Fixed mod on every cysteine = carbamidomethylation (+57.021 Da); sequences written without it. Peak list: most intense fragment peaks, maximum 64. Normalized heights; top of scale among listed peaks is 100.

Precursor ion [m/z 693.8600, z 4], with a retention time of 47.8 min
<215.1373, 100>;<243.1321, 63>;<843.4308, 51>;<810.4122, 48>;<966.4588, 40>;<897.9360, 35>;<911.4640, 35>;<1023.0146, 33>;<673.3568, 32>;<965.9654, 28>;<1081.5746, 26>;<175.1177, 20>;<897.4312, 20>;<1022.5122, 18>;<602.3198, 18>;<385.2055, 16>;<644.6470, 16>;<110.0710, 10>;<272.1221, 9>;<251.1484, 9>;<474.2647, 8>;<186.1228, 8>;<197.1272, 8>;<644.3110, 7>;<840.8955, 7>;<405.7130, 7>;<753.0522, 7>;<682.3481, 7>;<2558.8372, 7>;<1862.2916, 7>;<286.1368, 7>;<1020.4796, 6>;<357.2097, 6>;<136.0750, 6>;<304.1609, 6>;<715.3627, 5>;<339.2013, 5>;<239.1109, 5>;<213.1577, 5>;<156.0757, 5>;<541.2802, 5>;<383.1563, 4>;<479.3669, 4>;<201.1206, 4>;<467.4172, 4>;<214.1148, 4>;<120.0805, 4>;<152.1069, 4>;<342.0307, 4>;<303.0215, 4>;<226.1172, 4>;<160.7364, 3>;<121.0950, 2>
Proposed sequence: LEVGDVVLHINGESTQGLTHAQAVER
Estimated probability: 90%
Precursor mass error: -3.4 ppm
Matched intensity: 73%
Backbone bonds with an ion: 9 of 25
Stretches of unproven order: L1-E2, V3-Q16, G17-L18, A23-V24
Fragment annotation: 110.0710 = imm. H | 175.1177 = y1 | 213.1577 = internal VL | 215.1373 = a2 | 239.1109 = internal TH | 243.1321 = b2 | 251.1484 = internal LH | 272.1221 = internal VGD | 286.1368 = internal EVG | 304.1609 = y2 | 405.7130 = y7(2+) | 474.2647 = y4 | 541.2802 = y10(2+) | 602.3198 = y5 | 673.3568 = y6 | 810.4122 = y7 | 840.8955 = y16-NH3(2+) | 897.4312 = y17-NH3(2+) | 897.9360 = y17-NH3(2+) isotope | 911.4640 = y8 | 965.9654 = y18-NH3(2+) | 966.4588 = y18-NH3(2+) isotope | 1022.5122 = y19-NH3(2+) | 1023.0146 = y19-NH3(2+) isotope | 1081.5746 = y10

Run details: Derived from Homo sapiens. Ions fragmented via HCD.